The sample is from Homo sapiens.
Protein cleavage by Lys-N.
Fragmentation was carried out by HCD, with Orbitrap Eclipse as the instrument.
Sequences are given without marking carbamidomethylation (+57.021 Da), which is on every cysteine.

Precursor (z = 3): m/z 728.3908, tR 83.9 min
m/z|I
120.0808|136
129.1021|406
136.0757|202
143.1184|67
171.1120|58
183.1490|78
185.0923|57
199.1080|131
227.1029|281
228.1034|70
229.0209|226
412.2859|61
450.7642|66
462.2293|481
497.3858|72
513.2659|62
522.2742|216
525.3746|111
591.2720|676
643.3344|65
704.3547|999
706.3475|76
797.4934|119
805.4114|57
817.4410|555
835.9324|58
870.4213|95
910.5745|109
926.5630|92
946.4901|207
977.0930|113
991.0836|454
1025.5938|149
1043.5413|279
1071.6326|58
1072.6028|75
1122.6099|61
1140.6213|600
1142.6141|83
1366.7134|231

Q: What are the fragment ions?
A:
462.2293 → y4
591.2720 → y5
704.3547 → y6
817.4410 → y7
946.4901 → y8
1043.5413 → y9
522.2742 → y9++
412.2859 → b4
525.3746 → b5
797.4934 → b9
910.5745 → b10
1025.5938 → b11
1140.6213 → b12
1366.7134 → b14
513.2659 → y9-H2O++
1122.6099 → b12-H2O
143.1184 → int IG-CO
171.1120 → int IG
199.1080 → int PE-CO
227.1029 → int PE

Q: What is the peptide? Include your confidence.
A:
1. KIGIIGGTGLDDPEILEGRTE: 0.99

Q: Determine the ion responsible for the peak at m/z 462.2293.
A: At m/z 462.2293: y4, corresponding to the last 4 residues (GRTE), charge 1+.

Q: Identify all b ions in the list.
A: b4, b5, b9, b10, b11, b12 and b14.

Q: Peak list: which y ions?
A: y4, y5, y6, y7, y8 and y9.

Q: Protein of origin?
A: S-methyl-5'-thioadenosine phosphorylase (MTAP, Q13126), residues 11 to 31.